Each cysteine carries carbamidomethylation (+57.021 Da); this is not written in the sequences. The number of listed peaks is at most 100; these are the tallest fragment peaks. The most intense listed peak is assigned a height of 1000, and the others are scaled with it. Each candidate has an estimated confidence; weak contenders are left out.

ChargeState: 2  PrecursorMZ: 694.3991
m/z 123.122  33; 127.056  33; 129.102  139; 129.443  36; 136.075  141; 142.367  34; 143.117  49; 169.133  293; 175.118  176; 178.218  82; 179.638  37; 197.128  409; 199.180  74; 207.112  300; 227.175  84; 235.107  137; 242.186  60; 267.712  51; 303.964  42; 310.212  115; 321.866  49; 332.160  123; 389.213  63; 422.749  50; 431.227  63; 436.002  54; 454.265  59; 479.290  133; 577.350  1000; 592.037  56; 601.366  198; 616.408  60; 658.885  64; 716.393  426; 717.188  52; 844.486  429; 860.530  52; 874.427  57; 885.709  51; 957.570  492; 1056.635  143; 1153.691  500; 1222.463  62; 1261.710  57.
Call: no peptide assigned

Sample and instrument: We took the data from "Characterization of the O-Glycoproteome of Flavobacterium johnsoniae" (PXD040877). Sample from Flavobacterium johnsoniae UW101. Conditions of this sample: strain: UW101; extract: SDS-PAGE gel bands, trypsin digest. The proteins underwent trypsin digestion. These spectra were measured on Orbitrap Fusion Lumos.